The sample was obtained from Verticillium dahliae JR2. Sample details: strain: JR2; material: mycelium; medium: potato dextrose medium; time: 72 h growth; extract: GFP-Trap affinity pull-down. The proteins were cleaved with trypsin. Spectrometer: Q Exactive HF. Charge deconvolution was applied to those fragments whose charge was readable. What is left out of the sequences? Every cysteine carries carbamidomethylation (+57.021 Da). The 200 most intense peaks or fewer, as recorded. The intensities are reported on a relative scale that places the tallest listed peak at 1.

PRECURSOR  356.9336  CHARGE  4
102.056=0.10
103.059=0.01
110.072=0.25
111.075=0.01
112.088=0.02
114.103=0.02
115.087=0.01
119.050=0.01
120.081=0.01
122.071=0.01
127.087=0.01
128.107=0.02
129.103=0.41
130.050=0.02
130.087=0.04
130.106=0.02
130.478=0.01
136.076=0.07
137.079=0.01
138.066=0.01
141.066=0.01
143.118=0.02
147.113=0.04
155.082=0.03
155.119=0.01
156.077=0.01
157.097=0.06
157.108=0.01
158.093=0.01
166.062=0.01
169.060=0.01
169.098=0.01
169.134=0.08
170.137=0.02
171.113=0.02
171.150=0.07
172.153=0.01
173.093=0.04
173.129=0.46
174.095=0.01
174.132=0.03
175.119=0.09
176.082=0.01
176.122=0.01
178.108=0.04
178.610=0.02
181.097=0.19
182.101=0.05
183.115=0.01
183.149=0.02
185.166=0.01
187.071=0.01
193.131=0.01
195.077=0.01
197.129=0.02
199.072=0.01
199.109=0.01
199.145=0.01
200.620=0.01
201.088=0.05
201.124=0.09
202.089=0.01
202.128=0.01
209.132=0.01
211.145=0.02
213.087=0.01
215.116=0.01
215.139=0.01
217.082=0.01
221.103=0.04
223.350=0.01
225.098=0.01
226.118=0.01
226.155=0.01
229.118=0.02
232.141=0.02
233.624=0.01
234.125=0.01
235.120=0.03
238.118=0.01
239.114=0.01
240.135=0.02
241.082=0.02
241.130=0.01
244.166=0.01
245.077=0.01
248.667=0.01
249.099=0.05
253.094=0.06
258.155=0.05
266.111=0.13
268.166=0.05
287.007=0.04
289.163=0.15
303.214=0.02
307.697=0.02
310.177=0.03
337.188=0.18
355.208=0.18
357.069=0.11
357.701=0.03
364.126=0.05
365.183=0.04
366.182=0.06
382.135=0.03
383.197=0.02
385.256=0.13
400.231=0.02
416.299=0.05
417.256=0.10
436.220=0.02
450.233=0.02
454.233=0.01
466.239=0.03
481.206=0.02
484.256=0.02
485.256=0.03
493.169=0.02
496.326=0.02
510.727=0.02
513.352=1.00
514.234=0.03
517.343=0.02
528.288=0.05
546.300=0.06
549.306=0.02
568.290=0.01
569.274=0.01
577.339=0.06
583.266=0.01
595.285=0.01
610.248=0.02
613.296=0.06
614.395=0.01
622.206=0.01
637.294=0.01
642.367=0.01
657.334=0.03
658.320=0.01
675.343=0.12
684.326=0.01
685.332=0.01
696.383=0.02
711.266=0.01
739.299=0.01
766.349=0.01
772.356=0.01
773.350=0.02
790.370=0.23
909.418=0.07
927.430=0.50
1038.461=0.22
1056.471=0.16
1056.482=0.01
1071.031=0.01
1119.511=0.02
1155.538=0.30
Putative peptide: IGVVEHDEEKGGR
ID confidence: 0.99
Runners-up: -
Monoisotopic mass: 1423.7056 Da; Intensity explained: 35%; Bond coverage: 11 of 12; Taxon: Verticillium dahliae; Observed mass: 1423.705 Da; Order not fixed by the main ion series: I1-G2
Matched peaks: 175.119 (y1), 232.141 (y2), 289.163 (y3), 417.256 (y4), 209.132 (y4++), 546.300 (y5), 675.343 (y6), 790.370 (y7), 927.430 (y8), 1056.471 (y9), 1155.538 (y10), 171.113 (b2), 157.108 (y1-H2O), 158.093 (y1-NH3), 215.116 (y2-NH3), 400.231 (y4-NH3), 200.620 (y4-NH3++), 528.288 (y5-H2O), 657.334 (y6-H2O), 658.320 (y6-NH3), 772.356 (y7-H2O), 773.350 (y7-NH3), 909.418 (y8-H2O), 1038.461 (y9-H2O), 569.274 (y10-H2O++), 143.118 (a2), 364.126 (int. EHD-H2O), 382.135 (int. EHD), 481.206 (int. VEHD), 102.056 (imm. E), 110.072 (imm. H), 112.088 (imm. R-NH3), 103.059 (imm. E 13C), 111.075 (imm. H 13C), 176.122 (y1 13C)